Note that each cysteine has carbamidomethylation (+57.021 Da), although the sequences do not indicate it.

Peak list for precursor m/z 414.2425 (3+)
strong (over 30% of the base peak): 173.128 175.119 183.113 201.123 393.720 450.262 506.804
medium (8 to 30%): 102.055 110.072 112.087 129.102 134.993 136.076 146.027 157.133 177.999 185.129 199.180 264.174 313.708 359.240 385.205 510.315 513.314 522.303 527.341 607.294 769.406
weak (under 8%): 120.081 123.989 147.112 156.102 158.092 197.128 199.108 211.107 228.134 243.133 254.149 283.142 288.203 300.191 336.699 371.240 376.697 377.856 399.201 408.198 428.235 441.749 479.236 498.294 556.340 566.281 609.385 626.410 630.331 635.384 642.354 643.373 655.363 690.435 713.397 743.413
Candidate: EVLINNINRR, 0.99
Mods: none
Elemental formula: C52H93N19O16
Monoisotopic mass: 1239.7048 Da
Error: +0.7 ppm
Matched intensity: 49%
Organism: Homo sapiens
Measured neutral mass: 1239.706 Da
Fragment ions:
102.055 → a1+
112.087 → immonium R-NH3
158.092 → y1-NH3+
175.119 → y1+
201.123 → a2+
211.107 → b2-H2O+
228.134 → internal IN
336.699 → y5++
385.205 → y6-NH3++
393.720 → y6++
428.235 → y3-NH3+
441.749 → y7-NH3++
450.262 → y7++
498.294 → y8-NH3++
506.804 → y8++
556.340 → y9++
655.363 → y5-NH3+
769.406 → y6-NH3+
Likely also present: GGGHVAQIYAIR, charge 3, m/z 414.56; its peaks: y2+ 288.203, y3+ 359.240, b5+ 408.198, b6+ 479.236, y4+ 522.303, b7+ 607.294, y5+ 635.384

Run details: The biological source of the sample is Homo sapiens. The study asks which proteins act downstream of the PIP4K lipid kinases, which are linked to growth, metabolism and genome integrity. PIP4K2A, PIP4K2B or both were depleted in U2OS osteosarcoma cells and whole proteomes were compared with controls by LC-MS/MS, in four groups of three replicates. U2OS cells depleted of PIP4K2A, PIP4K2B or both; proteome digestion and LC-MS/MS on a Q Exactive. Recorded for this sample: strain: U2OS; material: cells. The peptides come from proteins digested with trypsin. Mass spectrometer used: Q Exactive.